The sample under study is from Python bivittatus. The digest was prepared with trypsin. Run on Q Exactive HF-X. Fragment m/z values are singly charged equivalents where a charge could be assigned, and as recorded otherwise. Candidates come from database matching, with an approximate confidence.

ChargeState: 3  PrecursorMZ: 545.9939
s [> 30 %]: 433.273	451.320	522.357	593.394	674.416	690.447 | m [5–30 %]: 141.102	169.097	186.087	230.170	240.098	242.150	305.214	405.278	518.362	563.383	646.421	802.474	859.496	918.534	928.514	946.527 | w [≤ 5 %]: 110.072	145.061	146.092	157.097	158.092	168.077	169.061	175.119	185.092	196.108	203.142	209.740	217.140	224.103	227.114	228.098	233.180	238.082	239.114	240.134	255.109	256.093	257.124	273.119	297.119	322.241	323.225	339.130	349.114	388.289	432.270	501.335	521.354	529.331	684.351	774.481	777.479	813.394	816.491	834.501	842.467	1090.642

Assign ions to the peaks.
141.102 [internal PA-CO] | 145.061 [internal GS] | 157.097 [internal SP-CO] | 158.092 [internal QG-CO] | 169.097 [internal PA] | 185.092 [internal SP] | 186.087 [internal QG] | 240.134 [internal PAA] | 242.150 [internal IQ] | 255.109 [internal QGS-H2O] | 257.124 [internal QQ] | 273.119 [internal QGS] | 305.214 [intact tag] | 405.278 [a(1)] | 433.273 [b(1)] | 451.320 [y(1)] | 518.362 [a(2)] | 522.357 [y(2)] | 529.331 [b(2)-NH3] | 593.394 [y(3)] | 646.421 [a(3)] | 674.416 [b(3)] | 690.447 [y(4)] | 774.481 [a(4)] | 777.479 [y(5)] | 802.474 [b(4)] | 816.491 [y(6)-H2O] | 834.501 [y(6)] | 842.467 [b(5)-NH3] | 859.496 [b(5)] | 918.534 [a(6)] | 928.514 [b(6)-H2O] | 946.527 [b(6)]

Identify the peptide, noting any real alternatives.
[TMTpro]-QIQQGSPAAK[TMTpro] (firm, 99%)